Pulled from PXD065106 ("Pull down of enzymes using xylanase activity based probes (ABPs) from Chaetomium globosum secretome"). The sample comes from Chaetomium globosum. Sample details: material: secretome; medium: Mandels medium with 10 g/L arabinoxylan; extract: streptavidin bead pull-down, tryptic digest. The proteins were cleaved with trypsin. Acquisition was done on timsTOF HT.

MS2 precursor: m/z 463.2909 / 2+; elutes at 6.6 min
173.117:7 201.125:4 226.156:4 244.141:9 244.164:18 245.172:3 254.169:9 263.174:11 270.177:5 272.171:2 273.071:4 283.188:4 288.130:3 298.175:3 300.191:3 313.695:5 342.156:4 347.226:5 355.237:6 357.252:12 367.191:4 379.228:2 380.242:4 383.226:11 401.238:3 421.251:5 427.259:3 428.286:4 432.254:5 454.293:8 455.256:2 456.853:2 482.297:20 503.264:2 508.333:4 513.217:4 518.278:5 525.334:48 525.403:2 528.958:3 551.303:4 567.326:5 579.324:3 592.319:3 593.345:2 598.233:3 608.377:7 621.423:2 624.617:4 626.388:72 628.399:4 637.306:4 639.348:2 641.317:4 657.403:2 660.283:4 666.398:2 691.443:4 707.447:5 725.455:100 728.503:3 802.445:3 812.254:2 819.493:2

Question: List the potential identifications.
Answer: SLVTPALPK [0.99]

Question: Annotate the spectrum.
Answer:
* 244.164 = y2
* 357.252 = y3
* 428.286 = y4
* 525.334 = y5
* 263.174 = y5++
* 626.388 = y6
* 313.695 = y6++
* 725.455 = y7
* 201.125 = b2
* 300.191 = b3
* 401.238 = b4
* 226.156 = y2-H2O
* 608.377 = y6-H2O
* 707.447 = y7-H2O
* 383.226 = b4-H2O
* 454.293 = parent-H2O++
* 298.175 = internal-VTP